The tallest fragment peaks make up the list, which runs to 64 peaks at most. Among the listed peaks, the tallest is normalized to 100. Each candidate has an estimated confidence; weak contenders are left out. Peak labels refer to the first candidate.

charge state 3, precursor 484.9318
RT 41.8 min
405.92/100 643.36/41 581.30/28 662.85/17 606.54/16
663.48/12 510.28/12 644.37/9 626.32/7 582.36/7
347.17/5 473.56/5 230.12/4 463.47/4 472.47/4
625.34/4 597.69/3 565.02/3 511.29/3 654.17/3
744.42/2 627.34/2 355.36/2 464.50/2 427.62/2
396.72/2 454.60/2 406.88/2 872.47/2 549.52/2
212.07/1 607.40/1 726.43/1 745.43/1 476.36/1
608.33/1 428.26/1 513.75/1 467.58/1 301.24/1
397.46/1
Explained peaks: 405.92 (y7^2) | 643.36 (b6) | 581.30 (y5) | 662.85 (y12^2) | 606.54 (y11^2) | 510.28 (y4) | 644.37 (b6 isotope) | 626.32 (b6-NH3) | 582.36 (y5 isotope) | 347.17 (y3) | 472.47 (b9^2) | 625.34 (b6-H2O) | 744.42 (b7) | 627.34 (b6-NH3 isotope) | 872.47 (b8) | 745.43 (b7 isotope)
Top candidate: KINATDTKAYATR (confident)
Modifications: none; Error: +0.2 ppm; Share of listed intensity explained: 81%; Bonds covered: 7 of 12; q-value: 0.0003; Order taken from the database: N3-D6, A11-R13

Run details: This one is from Lathyrus oleraceus. Conditions of this sample: strain: k-3358 (low responsive); material: root; treatment: non-inoculated control; time: 4 weeks growth; medium: non-sterile soil. Proteins were cut into peptides with trypsin. Measured on LTQ Orbitrap (CID). Fragments were measured at unit resolution, so match them within 0.5 m/z.